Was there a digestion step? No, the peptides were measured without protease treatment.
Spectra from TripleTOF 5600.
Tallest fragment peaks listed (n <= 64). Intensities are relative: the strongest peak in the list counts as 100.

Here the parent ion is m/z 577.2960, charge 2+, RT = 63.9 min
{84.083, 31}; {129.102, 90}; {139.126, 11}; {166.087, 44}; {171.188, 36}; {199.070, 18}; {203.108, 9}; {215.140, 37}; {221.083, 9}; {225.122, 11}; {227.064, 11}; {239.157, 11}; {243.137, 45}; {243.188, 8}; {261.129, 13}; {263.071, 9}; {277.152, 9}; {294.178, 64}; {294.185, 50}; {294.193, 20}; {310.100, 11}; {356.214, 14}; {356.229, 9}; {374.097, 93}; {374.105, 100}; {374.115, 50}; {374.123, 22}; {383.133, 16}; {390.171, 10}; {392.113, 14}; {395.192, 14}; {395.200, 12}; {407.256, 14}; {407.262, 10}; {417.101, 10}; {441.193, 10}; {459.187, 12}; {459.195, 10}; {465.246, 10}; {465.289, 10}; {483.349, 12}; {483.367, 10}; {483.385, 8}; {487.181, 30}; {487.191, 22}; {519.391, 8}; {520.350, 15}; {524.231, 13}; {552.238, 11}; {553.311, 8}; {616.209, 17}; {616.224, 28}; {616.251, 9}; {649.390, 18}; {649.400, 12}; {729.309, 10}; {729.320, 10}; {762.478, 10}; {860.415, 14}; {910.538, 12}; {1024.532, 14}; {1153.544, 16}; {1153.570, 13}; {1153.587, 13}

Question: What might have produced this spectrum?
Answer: EDM(ox)LELLKF (confidence 99%)

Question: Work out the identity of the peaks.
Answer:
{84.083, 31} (?); {129.102, 90} (?); {139.126, 11} (?); {166.087, 44} (y1); {171.188, 36} (?); {199.070, 18} (?); {203.108, 9} (?); {215.140, 37} (?); {221.083, 9} (?); {225.122, 11} (?); {227.064, 11} (b2-H2O); {239.157, 11} (?); {243.137, 45} (?); {243.188, 8} (?); {261.129, 13} (?); {263.071, 9} (?); {277.152, 9} (y2-NH3); {294.178, 64} (y2); {294.185, 50} (?); {294.193, 20} (?); {310.100, 11} (?); {356.214, 14} (?); {356.229, 9} (?); {374.097, 93} (?); {374.105, 100} (b3-H2O); {374.115, 50} (?); {374.123, 22} (?); {383.133, 16} (?); {390.171, 10} (internal-M(ox)LE); {392.113, 14} (b3); {395.192, 14} (?); {395.200, 12} (?); {407.256, 14} (?); {407.262, 10} (y3); {417.101, 10} (?); {441.193, 10} (?); {459.187, 12} (?); {459.195, 10} (?); {465.246, 10} (?); {465.289, 10} (?); {483.349, 12} (?); {483.367, 10} (?); {483.385, 8} (?); {487.181, 30} (b4-H2O); {487.191, 22} (?); {519.391, 8} (?); {520.350, 15} (y4); {524.231, 13} (?); {552.238, 11} (?); {553.311, 8} (?); {616.209, 17} (?); {616.224, 28} (b5-H2O); {616.251, 9} (?); {649.390, 18} (y5); {649.400, 12} (?); {729.309, 10} (b6-H2O); {729.320, 10} (?); {762.478, 10} (y6); {860.415, 14} (b7); {910.538, 12} (?); {1024.532, 14} (y8); {1153.544, 16} (?); {1153.570, 13} (?); {1153.587, 13} (parent)

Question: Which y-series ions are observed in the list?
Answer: y1, y2, y3, y4, y5, y6 and y8.

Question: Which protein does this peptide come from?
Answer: General transcription factor IIE subunit 1 (GTF2E1, P29083), residues 46 to 54.

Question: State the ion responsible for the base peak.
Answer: m/z 374.105, ion b3-H2O, the first 3 residues (EDM), charge 1+ after loss of water.